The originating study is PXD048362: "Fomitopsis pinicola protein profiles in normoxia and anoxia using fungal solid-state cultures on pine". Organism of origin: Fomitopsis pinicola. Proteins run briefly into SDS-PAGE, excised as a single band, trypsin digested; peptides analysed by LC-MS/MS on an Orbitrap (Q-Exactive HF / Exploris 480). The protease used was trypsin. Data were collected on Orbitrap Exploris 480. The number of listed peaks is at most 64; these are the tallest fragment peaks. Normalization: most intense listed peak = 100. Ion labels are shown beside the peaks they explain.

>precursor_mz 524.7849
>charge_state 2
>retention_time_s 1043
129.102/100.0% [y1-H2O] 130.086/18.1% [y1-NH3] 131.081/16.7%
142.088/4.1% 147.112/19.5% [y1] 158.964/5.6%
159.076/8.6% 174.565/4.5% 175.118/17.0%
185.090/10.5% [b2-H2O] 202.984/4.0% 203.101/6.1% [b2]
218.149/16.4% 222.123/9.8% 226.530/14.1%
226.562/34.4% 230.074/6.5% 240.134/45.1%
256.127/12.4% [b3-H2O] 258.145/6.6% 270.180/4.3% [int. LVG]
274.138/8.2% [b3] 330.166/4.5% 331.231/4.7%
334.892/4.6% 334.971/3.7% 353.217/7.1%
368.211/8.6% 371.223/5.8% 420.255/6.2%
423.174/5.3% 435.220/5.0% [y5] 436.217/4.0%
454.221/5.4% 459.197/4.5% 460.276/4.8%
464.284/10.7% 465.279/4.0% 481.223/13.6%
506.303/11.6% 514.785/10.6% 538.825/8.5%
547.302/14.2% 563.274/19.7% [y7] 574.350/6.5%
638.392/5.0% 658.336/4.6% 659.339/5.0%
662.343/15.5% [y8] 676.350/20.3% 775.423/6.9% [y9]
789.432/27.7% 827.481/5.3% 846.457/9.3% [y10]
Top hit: TTALVGASGSGK [99%]
PTMs: none | Chemical formula: C43H77N13O17 | Monoisotopic mass: 1047.5560 Da | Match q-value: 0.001 | Residues whose order the peaks leave open: G6-A7, S8-G11